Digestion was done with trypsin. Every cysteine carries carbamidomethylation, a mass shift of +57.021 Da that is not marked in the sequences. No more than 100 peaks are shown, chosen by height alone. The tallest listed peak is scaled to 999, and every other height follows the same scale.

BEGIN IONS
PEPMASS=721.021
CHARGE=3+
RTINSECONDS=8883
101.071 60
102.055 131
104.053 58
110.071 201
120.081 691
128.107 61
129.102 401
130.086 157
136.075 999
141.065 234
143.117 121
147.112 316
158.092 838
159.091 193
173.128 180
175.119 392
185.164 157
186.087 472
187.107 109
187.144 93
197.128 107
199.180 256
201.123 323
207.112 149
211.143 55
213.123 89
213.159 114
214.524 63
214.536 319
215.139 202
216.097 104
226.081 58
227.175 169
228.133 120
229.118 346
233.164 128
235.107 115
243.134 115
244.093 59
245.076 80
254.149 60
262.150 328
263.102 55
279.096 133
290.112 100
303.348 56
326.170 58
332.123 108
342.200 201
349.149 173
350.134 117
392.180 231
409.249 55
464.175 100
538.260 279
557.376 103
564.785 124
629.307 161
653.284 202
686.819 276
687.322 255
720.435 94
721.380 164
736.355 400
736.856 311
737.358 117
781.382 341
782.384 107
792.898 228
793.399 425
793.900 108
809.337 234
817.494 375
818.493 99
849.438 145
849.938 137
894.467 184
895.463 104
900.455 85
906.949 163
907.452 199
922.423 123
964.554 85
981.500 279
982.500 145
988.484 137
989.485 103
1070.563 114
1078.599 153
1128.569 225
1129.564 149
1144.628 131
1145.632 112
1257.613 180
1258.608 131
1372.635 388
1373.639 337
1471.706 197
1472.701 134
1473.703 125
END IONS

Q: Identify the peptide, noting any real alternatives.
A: NAYDLLVDEFSIKDFESR
Match confidence: very strong, 99%
Could also be: none

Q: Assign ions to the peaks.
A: 102.055 -> immonium E, 120.081 -> immonium F, 136.075 -> immonium Y, 158.092 -> a2, 173.128 -> internal SI-CO, 175.119 -> y1, 185.164 -> internal LV-CO, 186.087 -> b2, 199.180 -> internal LL-CO, 201.123 -> internal SI, 207.112 -> internal AY-CO, 213.159 -> internal LV, 227.175 -> internal LL, 229.118 -> internal DL, 235.107 -> internal AY, 245.076 -> internal DE, 262.150 -> y2, 263.102 -> internal DF, 279.096 -> internal YD, 332.123 -> b3-NH3, 342.200 -> internal DLL, 349.149 -> b3, 350.134 -> internal AYD, 392.180 -> internal YDL, 464.175 -> b4, 538.260 -> y4, 564.785 -> y9++, 629.307 -> y10++, 653.284 -> y5, 686.819 -> y11++, 687.322 -> y11++ iso1, 736.355 -> y12++, 736.856 -> y12++ iso1, 737.358 -> y12++ iso2, 781.382 -> y6, 782.384 -> y6 iso1, 792.898 -> y13++, 793.399 -> y13++ iso1, 793.900 -> y13++ iso2, 849.438 -> y14++, 849.938 -> y14++ iso1, 894.467 -> y7, 895.463 -> y7 iso1, 906.949 -> y15++, 907.452 -> y15++ iso1, 981.500 -> y8, 982.500 -> y8 iso1, 988.484 -> y16++, 1128.569 -> y9, 1129.564 -> y9 iso1, 1257.613 -> y10, 1258.608 -> y10 iso1, 1372.635 -> y11, 1373.639 -> y11 iso1, 1471.706 -> y12, 1472.701 -> y12 iso1, 1473.703 -> y12 iso2

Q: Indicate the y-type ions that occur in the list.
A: y1, y2, y4, y5, y6, y7, y8, y9, y10, y11, y12, y13, y14, y15 and y16.

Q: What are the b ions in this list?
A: b2, b3 and b4.

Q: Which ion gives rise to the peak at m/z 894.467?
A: m/z 894.467 is y7: the last 7 residues (IKDFESR), charge 1+.

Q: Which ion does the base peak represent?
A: For m/z 136.075, the assignment is immonium Y: the immonium ion of tyrosine.